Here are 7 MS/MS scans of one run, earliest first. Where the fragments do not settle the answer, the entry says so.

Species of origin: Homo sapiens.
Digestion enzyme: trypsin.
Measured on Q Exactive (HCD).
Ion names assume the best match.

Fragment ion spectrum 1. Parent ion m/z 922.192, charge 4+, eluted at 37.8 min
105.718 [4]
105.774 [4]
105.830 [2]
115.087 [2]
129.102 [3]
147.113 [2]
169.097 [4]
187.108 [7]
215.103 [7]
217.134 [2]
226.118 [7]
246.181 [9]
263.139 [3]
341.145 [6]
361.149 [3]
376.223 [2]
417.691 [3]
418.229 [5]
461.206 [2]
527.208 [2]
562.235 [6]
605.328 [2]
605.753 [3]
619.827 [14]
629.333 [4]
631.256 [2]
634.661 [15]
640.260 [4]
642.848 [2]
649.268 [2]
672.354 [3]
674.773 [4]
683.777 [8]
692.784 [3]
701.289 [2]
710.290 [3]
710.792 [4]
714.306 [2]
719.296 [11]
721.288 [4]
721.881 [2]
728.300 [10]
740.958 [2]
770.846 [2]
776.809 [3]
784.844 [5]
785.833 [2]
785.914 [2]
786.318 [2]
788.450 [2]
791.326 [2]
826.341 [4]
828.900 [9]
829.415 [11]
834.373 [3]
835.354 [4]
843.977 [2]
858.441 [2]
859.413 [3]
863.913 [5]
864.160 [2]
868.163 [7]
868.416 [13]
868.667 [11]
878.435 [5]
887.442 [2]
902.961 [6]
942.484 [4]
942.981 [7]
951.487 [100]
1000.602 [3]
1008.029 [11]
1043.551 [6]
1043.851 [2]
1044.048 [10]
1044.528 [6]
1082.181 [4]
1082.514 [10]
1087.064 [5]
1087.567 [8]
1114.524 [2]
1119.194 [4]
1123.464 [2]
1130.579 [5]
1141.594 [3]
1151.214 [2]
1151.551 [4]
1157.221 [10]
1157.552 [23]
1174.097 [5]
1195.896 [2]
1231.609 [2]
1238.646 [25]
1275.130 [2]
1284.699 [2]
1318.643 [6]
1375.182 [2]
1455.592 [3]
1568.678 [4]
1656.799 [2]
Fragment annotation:
  147.113 y1 +K
  246.181 y2 +V
  418.229 y4 +GD
  788.450 y7 +ELK
  1284.699 y11
  642.848 y11^2
  721.881 y13^2 +SA
  785.914 y14^2 +Q
  902.961 y16^2 +FS
  951.487 y17^2 +P
  634.661 y17^3
  1008.029 y18^2 +L
  672.354 y18^3
  1043.551 y19^2 +A
  1087.064 y20^2 +S
  1130.579 y21^2 +S
  1174.097 y22^2 +S
  1231.609 y23^2 +D
  1275.130 y24^2 +S
  1318.643 y25^2 +S
  1375.182 y26^2 +L
  1082.181 y31^3
  1157.221 y33^3 +PQ
  868.163 y33^4
  215.103 b2 +VD
  835.354 b17^2
  129.102 y1-H2O
  942.484 y17-H2O^2
  942.981 y17-NH3^2
  826.341 b17-H2O^2
  187.108 a2
  169.097 int. AP
  226.118 int. PQ
  341.145 int. DPQ
  527.208 int. PQDGE
  868.416 y33^4 13C
  868.667 y33^4 13C2
  1044.048 y19^2 13C
  1082.514 y31^3 13C
  1087.567 y20^2 13C
  1157.552 y33^3 13C
Candidates, best first:
#1 VDPQDGEGHLSSDSSSALPFSQSAPQRDELKGDVK via the M+2 peak (confidence 0.99)
Calculated mass: 3682.7347 Da | Explained intensity: 59% | Backbone bonds with an ion: 20 of 34 | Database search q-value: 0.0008 | From protein: Xin actin-binding repeat-containing protein 1 (XIRP1, Q702N8) | Taxon: Homo sapiens

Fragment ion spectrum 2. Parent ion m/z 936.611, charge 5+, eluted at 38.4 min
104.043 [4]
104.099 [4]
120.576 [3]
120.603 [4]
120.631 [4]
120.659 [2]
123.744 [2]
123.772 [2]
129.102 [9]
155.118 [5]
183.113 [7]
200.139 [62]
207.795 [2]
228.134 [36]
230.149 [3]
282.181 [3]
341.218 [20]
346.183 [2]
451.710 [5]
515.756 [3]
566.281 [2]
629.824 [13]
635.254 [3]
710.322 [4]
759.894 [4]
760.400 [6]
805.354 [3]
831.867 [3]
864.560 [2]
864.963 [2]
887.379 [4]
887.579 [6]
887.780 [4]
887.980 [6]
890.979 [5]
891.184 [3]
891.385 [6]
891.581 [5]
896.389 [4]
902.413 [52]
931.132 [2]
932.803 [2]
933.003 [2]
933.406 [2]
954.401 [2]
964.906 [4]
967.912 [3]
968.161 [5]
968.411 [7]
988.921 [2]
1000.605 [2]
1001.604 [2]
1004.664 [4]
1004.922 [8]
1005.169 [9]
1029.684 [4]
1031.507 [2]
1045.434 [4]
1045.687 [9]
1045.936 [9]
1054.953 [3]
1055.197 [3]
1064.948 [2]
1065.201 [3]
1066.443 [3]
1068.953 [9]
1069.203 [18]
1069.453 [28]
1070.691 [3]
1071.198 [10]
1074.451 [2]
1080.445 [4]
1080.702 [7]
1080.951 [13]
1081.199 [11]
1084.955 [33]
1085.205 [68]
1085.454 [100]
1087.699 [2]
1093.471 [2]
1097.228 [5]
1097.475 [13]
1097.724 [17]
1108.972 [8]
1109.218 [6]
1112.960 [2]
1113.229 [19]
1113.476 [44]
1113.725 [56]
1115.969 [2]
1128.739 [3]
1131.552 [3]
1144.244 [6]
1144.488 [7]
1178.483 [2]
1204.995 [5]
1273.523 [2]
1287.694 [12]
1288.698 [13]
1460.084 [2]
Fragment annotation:
  346.183 y3 +NGR
  635.254 y5 +C(cam)E
  805.354 y7 +GI
  902.413 y8 +P
  451.710 y8^2
  515.756 y9^2 +K
  1131.552 y10 +T
  566.281 y10^2
  710.322 y12^2 +C(cam)Q
  831.867 y14^2 +NE
  896.389 y15^2 +E
  1204.995 y21^2
  228.134 b2 +NL
  341.218 b3 +I
  891.385 b23^3
  887.379 y15-H2O^2
  1074.451 y18-H2O^2
  200.139 a2
  932.803 p-NH3^5
  933.003 p-NH3^5 13C
Candidates, best first:
#1 NLIGTYM(ox)C(cam)IC(cam)GPGYQRRPDGEGC(cam)VDENEC(cam)QTKPGIC(cam)ENGR via the M+2 peak (confidence 0.60)
#2 NLIGTYMC(cam)IC(cam)GP(ox)GYQRRPDGEGC(cam)VDENEC(cam)QTKPGIC(cam)ENGR via the M+2 peak (confidence 0.30)
Localization is not certain.
From protein: Fibrillin-1 (FBN1, P35555) | Taxon: Homo sapiens

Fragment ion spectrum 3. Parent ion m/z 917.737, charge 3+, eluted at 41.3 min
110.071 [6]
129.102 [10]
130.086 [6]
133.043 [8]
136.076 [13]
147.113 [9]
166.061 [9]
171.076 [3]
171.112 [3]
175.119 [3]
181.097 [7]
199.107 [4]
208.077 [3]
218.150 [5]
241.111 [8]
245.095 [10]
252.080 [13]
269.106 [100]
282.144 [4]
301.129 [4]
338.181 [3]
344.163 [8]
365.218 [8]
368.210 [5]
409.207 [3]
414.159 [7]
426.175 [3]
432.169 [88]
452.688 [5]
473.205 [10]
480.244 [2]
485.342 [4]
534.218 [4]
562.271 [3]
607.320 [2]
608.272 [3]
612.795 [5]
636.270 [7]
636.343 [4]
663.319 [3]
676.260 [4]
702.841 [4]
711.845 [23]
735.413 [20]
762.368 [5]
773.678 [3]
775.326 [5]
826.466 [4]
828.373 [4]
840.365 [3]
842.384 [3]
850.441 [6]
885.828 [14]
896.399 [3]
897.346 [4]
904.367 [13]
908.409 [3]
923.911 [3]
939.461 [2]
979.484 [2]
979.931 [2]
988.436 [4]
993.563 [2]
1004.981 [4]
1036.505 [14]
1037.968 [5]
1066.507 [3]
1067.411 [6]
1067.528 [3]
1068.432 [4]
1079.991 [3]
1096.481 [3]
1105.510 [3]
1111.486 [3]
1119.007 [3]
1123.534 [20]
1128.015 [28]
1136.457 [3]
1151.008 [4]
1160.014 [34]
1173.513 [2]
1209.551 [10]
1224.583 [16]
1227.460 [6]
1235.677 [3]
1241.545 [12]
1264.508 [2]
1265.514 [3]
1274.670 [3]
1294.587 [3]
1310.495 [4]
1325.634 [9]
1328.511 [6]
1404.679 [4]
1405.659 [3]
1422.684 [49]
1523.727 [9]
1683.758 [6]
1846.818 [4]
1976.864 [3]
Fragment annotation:
  147.113 y1 +K
  218.150 y2 +A
  365.218 y3 +F
  480.244 y4 +D
  636.343 y5 +R
  735.413 y6 +V
  368.210 y6^2
  850.441 y7 +D
  979.484 y8 +E
  1036.505 y9 +G
  1123.534 y10 +S
  562.271 y10^2
  1224.583 y11 +T
  612.795 y11^2
  1325.634 y12 +T
  663.319 y12^2
  1422.684 y13 +P
  711.845 y13^2
  1523.727 y14 +T
  762.368 y14^2
  1683.758 y15 +C(cam)
  842.384 y15^2
  1846.818 y16 +Y
  923.911 y16^2
  988.436 y17^2 +E
  1037.968 y18^2 +V
  1111.486 y19^2 +M(ox)
  1160.014 y20^2 +P
  773.678 y20^3
  1241.545 y21^2 +Y
  269.106 b2 +MH
  432.169 b3 +Y
  676.260 b5 +PM(ox)
  775.326 b6 +V
  904.367 b7 +E
  452.688 b7^2
  534.218 b8^2 +Y
  1227.460 b9 +C(cam)
  1328.511 b10 +T
  129.102 y1-H2O
  130.086 y1-NH3
  1404.679 y13-H2O
  1405.659 y13-NH3
  702.841 y13-H2O^2
  979.931 y17-NH3^2
  1128.015 y20-CH4SO^2
  1151.008 y20-H2O^2
  1209.551 y21-CH4SO^2
  414.159 b3-H2O
  840.365 b7-CH4SO
  1264.508 b10-CH4SO
  1310.495 b10-H2O
  241.111 a2
  171.112 int. TP-CO
  181.097 int. TP-H2O
  199.107 int. TP
  245.095 int. PM(ox)
  301.129 int. HY
  344.163 int. PM(ox)V
  473.205 int. PM(ox)VE
  636.270 int. PM(ox)VEY
  110.071 imm. H
  133.043 imm. C(cam)
  136.076 imm. Y
  1265.514 b10-CH4SO 13C
Candidates, best first:
#1 MHYPM(ox)VEYC(cam)TPTTSGEDVRDFAK via the M+1 peak (confidence 0.98)
Calculated mass: 2749.1822 Da | Explained intensity: 83% | Backbone bonds with an ion: 21 of 22 | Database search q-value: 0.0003 | From protein: Dystrophin (DMD, P11532) | Taxon: Homo sapiens

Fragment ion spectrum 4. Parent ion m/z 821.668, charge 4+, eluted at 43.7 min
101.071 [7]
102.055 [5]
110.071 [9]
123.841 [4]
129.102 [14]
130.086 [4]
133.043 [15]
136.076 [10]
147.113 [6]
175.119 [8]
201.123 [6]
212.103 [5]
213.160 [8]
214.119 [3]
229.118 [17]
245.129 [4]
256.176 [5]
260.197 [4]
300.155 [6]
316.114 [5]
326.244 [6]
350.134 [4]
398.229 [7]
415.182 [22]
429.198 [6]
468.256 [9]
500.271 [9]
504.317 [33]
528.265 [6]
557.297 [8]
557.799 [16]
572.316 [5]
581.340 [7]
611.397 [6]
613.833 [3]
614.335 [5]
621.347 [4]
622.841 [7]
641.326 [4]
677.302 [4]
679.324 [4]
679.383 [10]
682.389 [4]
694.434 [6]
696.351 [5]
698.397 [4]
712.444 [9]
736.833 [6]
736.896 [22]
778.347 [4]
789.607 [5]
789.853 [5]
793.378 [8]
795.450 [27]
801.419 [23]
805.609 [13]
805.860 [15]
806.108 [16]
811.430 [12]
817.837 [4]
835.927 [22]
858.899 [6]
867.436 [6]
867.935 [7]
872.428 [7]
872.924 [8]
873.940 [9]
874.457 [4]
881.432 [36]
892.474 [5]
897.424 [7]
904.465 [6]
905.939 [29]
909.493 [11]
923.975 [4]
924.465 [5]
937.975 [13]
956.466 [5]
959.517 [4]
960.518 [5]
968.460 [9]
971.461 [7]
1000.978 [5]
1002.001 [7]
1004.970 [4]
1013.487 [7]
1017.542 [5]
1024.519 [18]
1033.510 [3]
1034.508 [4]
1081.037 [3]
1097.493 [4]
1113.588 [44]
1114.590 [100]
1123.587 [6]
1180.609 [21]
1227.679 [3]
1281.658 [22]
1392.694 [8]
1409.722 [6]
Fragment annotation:
  147.113 y1 +K
  260.197 y2 +I
  504.317 y4 +PF
  698.397 y6 +GH
  795.450 y7 +P
  398.229 y7^2
  909.493 y8 +N
  1024.519 y9 +D
  1123.587 y10 +V
  1180.609 y11 +G
  1281.658 y12 +T
  641.326 y12^2
  1409.722 y13 +Q
  611.397 b5
  712.444 b6 +T
  572.316 b10^2
  622.841 b11^2 +T
  679.383 b12^2 +L
  736.896 b13^2 +D
  801.419 b14^2 +Q(deam)
  881.432 b15^2 +C(cam)
  937.975 b16^2 +I
  1002.001 b17^2 +Q
  1081.037 b19^2 +TG
  129.102 y1-H2O
  130.086 y1-NH3
  892.474 y8-NH3
  1392.694 y13-NH3
  696.351 y13-H2O^2
  694.434 b6-H2O
  613.833 b11-H2O^2
  872.428 b15-H2O^2
  872.924 b15-NH3^2
  101.071 imm. Q
  110.071 imm. H
  133.043 imm. C(cam)
  136.076 imm. Y
Candidates, best first:
#1 LRNKVTPNGYTLDQ(deam)C(cam)IQTGVDNPGHPFIK (confidence 0.98)
Calculated mass: 3282.6455 Da | Explained intensity: 41% | Backbone bonds with an ion: 19 of 28 | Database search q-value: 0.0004 | From protein: Creatine kinase S-type, mitochondrial (CKMT2, P17540) | Taxon: Homo sapiens

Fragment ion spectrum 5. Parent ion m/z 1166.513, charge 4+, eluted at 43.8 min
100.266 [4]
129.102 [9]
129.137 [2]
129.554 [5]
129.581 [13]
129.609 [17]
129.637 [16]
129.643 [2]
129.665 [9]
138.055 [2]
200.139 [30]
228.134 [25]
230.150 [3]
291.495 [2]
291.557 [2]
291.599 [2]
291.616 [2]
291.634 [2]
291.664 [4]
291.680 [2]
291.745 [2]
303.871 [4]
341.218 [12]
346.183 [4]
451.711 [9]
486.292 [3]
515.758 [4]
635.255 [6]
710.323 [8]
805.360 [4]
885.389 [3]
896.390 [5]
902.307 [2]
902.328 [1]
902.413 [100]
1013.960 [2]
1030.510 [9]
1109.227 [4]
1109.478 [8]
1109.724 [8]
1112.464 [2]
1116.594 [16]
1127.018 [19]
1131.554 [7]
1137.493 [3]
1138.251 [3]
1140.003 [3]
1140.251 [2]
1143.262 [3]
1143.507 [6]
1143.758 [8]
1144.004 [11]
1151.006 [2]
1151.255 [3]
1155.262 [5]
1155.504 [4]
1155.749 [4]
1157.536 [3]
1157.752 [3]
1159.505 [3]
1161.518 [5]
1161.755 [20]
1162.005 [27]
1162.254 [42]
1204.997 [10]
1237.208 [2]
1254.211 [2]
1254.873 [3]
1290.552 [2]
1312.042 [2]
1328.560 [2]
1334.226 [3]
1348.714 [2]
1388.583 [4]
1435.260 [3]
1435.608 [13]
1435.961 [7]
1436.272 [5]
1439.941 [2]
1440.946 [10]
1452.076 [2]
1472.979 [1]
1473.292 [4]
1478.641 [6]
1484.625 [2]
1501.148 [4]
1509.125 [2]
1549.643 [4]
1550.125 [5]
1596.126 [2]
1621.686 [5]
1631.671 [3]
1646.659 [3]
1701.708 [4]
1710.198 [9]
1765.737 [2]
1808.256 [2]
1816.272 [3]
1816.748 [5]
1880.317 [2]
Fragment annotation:
  346.183 y3 +NGR
  635.255 y5 +C(cam)E
  805.360 y7 +GI
  902.413 y8 +P
  451.711 y8^2
  1030.510 y9 +K
  515.758 y9^2
  1131.554 y10 +T
  710.323 y12^2 +C(cam)Q
  896.390 y15^2 +ENE
  1204.997 y21^2
  1440.946 y37^3
  1478.641 y38^3 +I
  1109.227 y38^4
  1137.493 y39^4 +L
  228.134 b2 +NL
  341.218 b3 +I
  1127.018 b19^2
  1621.686 b28^2
  1701.708 b29^2 +C(cam)
  1765.737 b30^2 +Q
  1816.272 b31^2 +T
  1880.317 b32^2 +K
  885.389 y8-NH3
  200.139 a2
  1161.518 p-H2O^4
  1161.755 p-NH3^4
  230.150 int. TK
  1109.478 y38^4 13C
  1109.724 y38^4 13C2
  1162.005 p-NH3^4 13C
  1162.254 p-NH3^4 13C2
Candidates, best first:
#1 NLIGTYMC(cam)IC(cam)GPGYQRRPDGEGC(cam)VDENEC(cam)QTKPGIC(cam)ENGR via the M+2 peak (confidence 0.90)
Calculated mass: 4660.0080 Da | Explained intensity: 58% | Backbone bonds with an ion: 13 of 39 | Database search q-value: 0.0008 | From protein: Fibrillin-1 (FBN1, P35555) | Taxon: Homo sapiens

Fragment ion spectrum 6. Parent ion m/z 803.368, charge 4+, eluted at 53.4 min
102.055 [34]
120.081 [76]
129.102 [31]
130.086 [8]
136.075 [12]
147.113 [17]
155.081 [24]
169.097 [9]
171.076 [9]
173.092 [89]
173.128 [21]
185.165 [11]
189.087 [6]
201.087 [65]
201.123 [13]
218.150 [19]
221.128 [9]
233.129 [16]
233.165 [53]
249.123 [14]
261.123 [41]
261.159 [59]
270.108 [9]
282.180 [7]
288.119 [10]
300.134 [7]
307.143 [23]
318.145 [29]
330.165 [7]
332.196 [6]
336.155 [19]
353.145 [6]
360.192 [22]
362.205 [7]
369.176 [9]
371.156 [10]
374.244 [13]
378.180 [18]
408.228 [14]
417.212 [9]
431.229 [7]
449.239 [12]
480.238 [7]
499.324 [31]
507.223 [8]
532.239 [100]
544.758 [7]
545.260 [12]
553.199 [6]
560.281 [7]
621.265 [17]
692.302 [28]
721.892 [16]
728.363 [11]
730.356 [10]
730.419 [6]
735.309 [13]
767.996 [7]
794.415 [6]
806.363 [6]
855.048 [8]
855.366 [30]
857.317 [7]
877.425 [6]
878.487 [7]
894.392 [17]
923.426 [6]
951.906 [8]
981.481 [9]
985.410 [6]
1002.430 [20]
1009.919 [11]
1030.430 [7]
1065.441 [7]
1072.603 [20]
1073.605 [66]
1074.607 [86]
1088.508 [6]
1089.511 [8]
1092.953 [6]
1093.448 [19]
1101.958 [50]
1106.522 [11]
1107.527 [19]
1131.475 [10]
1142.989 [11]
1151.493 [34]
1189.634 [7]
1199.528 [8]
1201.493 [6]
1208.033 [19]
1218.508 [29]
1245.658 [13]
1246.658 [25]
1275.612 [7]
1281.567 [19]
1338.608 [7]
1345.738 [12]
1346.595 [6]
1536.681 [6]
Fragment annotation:
  147.113 y1 +K
  307.143 y2 +C(cam)
  378.180 y3 +A
  507.223 y4 +E
  621.265 y5 +N
  692.302 y6 +A
  855.366 y7 +Y
  1002.430 y8 +F
  1131.475 y9 +E
  1218.508 y10 +S
  1346.595 y11 +K
  1536.681 y12 +W(kyn)
  894.392 y14^2 +HN
  951.906 y15^2 +D
  1101.958 y18^2 +GQD
  1151.493 y19^2 +V
  767.996 y19^3
  1208.033 y20^2 +L
  1281.567 y21^2 +F
  201.087 b2 +AE
  288.119 b3 +S
  129.102 y1-H2O
  130.086 y1-NH3
  985.410 y8-NH3
  1092.953 y18-H2O^2
  1093.448 y18-NH3^2
  1142.989 y19-NH3^2
  1199.528 y20-NH3^2
  270.108 b3-H2O
  371.156 b4-H2O
  173.092 a2
  318.145 int. STF-H2O
  336.155 int. STF
  362.205 int. TFL
  374.244 int. LFL
  408.228 int. FLF
  449.239 int. STFL
  102.055 imm. E
  120.081 imm. F
  136.075 imm. Y
Candidates, best first:
#1 AESTFLFLVGQDDHNW(kyn)KSEFYANEAC(cam)K (confidence 0.90)
Calculated mass: 3209.4400 Da | Explained intensity: 47% | Backbone bonds with an ion: 20 of 26 | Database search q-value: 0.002

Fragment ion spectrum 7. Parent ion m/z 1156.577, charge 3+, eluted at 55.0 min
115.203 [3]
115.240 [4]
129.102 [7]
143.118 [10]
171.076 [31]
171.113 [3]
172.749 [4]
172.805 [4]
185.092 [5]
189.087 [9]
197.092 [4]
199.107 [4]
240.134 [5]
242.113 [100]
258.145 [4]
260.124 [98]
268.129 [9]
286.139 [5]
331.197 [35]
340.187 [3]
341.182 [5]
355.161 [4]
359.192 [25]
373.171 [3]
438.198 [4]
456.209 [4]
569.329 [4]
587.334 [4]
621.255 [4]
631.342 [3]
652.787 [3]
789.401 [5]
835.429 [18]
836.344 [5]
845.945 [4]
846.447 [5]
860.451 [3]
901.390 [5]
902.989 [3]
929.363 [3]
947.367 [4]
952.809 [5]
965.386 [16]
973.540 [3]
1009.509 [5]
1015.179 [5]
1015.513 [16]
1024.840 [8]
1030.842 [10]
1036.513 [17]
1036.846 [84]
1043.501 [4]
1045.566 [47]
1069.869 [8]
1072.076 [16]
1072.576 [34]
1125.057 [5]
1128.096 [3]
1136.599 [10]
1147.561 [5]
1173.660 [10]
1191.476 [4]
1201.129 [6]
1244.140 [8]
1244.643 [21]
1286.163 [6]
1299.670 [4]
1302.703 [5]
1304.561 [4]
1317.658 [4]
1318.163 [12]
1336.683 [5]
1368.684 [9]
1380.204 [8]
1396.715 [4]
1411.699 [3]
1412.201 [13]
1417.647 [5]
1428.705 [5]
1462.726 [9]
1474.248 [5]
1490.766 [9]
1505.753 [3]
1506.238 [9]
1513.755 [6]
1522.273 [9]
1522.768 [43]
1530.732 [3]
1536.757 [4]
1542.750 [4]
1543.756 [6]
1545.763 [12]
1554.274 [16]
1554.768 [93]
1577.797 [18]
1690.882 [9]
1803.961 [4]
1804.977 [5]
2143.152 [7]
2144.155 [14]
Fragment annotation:
  835.429 y7
  1045.566 y9 +PL
  1173.660 y10 +K
  587.334 y10^2
  1302.703 y11 +E
  1490.766 y13 +GM
  1577.797 y14 +S
  789.401 y14^2
  1690.882 y15 +I
  845.945 y15^2
  1803.961 y16 +L
  2143.152 y19 +PEL
  1072.076 y19^2
  1136.599 y20^2 +E
  1201.129 y21^2 +Q(deam)
  1244.643 y22^2 +S
  1318.163 y23^2 +M(ox)
  1368.684 y24^2 +T
  1412.201 y25^2 +S
  1462.726 y26^2 +T
  1506.238 y27^2 +S
  1554.768 y28^2 +P
  1069.869 y29^3 +V
  189.087 b2 +TS
  260.124 b3 +A
  359.192 b4 +V
  1336.683 y24-CH4SO^2
  1522.768 y28-CH4SO^2
  1545.763 y28-H2O^2
  171.076 b2-H2O
  242.113 b3-H2O
  341.182 b4-H2O
  331.197 a4
  143.118 int. AV-CO
  171.113 int. AV
  185.092 int. PS
  240.134 int. EK-H2O
  258.145 int. EK
  268.129 int. PST-H2O
  286.139 int. PST
  340.187 int. PEL
  373.171 int. PSTS
  621.255 int. PSTSTM(ox)
  846.447 y15^2 13C
  1072.576 y19^2 13C
  1804.977 y16 13C
  2144.155 y19 13C
Candidates, best first:
#1 TSAVPSTSTM(ox)SQ(deam)EPELLISGMEKPLPLRTDFS via the M+1 peak (confidence 0.50)
#2 TSAVPSTSTM(ox)SQEPELLISGMEKPLPLRTDFS via the M+2 peak (confidence 0.40)
A deamidated peptide is hard to tell from a heavier isotope of the unmodified one.
From protein: Stimulator of interferon genes protein (STING1, Q86WV6) | Taxon: Homo sapiens